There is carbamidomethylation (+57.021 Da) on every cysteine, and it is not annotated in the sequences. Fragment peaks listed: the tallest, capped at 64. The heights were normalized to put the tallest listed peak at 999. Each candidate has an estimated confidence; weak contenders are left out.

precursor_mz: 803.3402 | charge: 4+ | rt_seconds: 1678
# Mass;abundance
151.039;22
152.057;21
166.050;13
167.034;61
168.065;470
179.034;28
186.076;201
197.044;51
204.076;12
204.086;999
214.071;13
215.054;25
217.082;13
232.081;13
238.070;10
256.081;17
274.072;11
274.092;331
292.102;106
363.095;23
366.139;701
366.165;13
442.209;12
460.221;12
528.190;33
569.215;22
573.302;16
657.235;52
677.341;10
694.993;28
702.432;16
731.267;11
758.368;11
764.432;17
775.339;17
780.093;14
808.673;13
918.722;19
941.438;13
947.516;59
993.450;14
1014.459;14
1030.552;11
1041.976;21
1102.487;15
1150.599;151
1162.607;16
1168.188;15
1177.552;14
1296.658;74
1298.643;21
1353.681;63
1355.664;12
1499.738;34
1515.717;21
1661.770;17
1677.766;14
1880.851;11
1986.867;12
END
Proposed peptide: N(HexNAc5Hex5Fuc1NeuAc1)MTLLVEK
ID confidence: highly likely, 90%
PTMs: an N-glycan of composition HexNAc5Hex5Fuc1NeuAc1 on N1; Formula: C128H216N16O75S; Theoretical neutral mass: 3209.3301 Da; Mass error: +0.5 ppm; Share of listed intensity explained: 83%; Bonds covered: 3 of 7; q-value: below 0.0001; Precursor neutral mass: 3209.332 Da; Residues the ladder does not order: N1-M2, T3-L4, V6-K8
Fragment assignments: 204.09 oxonium HexNAc, 366.14 oxonium HexHexNAc, 168.07 oxonium HexNAc-2H2O, 274.09 oxonium NeuAc-H2O, 186.08 oxonium HexNAc-H2O, 1150.60 Y1, 292.10 oxonium NeuAc, 1296.66 Y1+Fuc, 1353.68 Y2, 947.52 Y0, 657.24 oxonium HexHexNAcNeuAc, 1499.74 Y2+Fuc, 528.19 oxonium Hex2HexNAc, 1515.72 Y3, 702.43 y6, 573.30 b5, 1677.77 Y4, 442.21 b4-H2O, 460.22 b4, 758.37 Y3^2+, 677.34 Y2^2+

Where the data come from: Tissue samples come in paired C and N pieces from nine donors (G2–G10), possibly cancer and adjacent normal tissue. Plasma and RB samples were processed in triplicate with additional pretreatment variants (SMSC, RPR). Digestion protease: trypsin. Precursors were fragmented using HCD.